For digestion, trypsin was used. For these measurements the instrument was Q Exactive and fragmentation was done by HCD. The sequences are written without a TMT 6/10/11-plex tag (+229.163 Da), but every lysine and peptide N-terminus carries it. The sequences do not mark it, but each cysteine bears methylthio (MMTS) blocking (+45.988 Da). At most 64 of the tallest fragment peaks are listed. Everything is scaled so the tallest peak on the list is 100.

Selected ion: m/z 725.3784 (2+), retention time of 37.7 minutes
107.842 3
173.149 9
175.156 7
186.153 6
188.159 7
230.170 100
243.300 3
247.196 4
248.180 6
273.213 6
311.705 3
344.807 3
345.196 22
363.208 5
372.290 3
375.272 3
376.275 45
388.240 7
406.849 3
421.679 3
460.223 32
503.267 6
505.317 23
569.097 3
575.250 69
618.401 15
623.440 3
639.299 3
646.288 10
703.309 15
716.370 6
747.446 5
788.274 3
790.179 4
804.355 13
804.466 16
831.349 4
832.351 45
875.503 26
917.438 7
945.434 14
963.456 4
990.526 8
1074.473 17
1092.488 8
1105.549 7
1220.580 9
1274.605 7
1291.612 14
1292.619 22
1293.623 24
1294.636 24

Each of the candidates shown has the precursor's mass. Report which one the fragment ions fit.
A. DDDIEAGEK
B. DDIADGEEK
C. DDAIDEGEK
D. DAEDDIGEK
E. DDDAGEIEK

Candidate E.

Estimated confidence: 99%
Marked peaks:
230.17 tag ion
345.20 b1
376.28 y1
460.22 b2
505.32 y2
575.25 b3
618.40 y3
646.29 b4
703.31 b5
716.37 p-H2O++
747.45 y4
804.36 a6
804.47 y5
832.35 b6
875.50 y6
917.44 a7
945.43 b7
990.53 y7
1074.47 b8
1105.55 y8